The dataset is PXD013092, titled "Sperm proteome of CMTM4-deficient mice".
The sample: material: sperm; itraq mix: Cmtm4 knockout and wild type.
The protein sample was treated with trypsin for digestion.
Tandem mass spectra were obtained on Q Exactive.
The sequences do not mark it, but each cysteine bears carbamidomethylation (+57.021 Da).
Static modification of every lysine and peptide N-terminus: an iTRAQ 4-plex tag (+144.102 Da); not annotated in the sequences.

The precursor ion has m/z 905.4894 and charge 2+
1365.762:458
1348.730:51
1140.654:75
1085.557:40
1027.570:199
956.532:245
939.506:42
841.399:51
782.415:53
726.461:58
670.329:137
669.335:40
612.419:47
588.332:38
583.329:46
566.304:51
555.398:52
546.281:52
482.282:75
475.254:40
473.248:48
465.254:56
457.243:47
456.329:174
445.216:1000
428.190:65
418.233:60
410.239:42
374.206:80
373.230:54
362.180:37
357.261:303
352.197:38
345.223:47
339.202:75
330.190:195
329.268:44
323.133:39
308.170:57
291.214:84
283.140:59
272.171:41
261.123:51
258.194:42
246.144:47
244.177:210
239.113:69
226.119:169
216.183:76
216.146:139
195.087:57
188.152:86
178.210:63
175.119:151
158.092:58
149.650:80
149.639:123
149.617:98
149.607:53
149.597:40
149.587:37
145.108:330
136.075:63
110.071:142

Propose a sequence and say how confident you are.
ANDPQIAPYLTHGLR (99%)

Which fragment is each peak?
110.071 -> imm H; 136.075 -> imm Y; 145.108 -> whole tag; 158.092 -> y1-NH3; 175.119 -> y1; 188.152 -> a1; 195.087 -> internal HG; 216.146 -> b1; 226.119 -> internal PQ; 239.113 -> internal TH; 261.123 -> internal PY; 308.170 -> internal HGL; 330.190 -> b2; 339.202 -> internal PQI; 345.223 -> y3; 352.197 -> internal LTH; 374.206 -> internal PYL; 410.239 -> internal PQIA; 428.190 -> b3-NH3; 445.216 -> b3; 465.254 -> y4-NH3; 475.254 -> internal PYLT; 482.282 -> y4; 566.304 -> y5-NH3; 583.329 -> y5; 669.335 -> internal PYLTHG; 670.329 -> b5; 939.506 -> y8-NH3; 956.532 -> y8; 1027.570 -> y9; 1140.654 -> y10; 1348.730 -> y12-NH3; 1365.762 -> y12

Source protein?
EF-hand domain-containing family member B (Efhb, Q8CDU5), residues 332 to 346.